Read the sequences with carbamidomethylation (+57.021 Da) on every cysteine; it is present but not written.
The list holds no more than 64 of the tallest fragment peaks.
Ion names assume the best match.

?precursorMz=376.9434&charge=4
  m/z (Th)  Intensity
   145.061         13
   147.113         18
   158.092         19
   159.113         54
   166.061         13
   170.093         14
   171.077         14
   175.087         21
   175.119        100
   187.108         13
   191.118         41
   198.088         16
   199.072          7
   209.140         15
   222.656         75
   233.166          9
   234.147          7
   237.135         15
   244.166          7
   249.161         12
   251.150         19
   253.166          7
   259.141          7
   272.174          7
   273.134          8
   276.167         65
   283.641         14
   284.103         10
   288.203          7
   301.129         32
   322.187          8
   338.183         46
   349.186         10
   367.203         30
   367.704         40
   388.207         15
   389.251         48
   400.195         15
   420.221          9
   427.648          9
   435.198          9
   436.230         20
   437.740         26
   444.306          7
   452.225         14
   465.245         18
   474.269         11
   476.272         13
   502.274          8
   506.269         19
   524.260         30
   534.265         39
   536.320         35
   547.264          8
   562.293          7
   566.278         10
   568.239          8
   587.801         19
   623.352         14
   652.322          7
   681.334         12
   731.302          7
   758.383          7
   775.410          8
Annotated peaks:
y1 +R: 175.119
y3 +LR: 444.306
y3 2+: 222.656
y6 +SED: 775.410
y6 2+: 388.207
y6 3+: 259.141
y7 2+ +V: 437.740
y8 2+ +H: 506.269
y9 2+ +Y: 587.801
b2 +GS: 145.061
y1-NH3: 158.092
y6-NH3: 758.383
b8-H2O 2+: 400.195
Likeliest peptide: GSSVYHVSEDLRR
Estimated probability: 0.99
PTMs: none; Molecular formula: C63H101N21O22; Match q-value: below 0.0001; Protein's organism: Rattus norvegicus; Order taken from the database: G1-S2, S3-V4, S8-D10, L11-R12

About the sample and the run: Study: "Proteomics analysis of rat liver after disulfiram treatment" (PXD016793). The sample was prepared from Rattus norvegicus. Recorded for this sample: strain: Sprague-Dawley; material: liver; treatment: disulfiram; dose: 100 mg/kg body weight; medium: standard diet; time: 12 weeks. The protease here was trypsin. The measurements used Q Exactive as the mass spectrometer and HCD for fragmentation.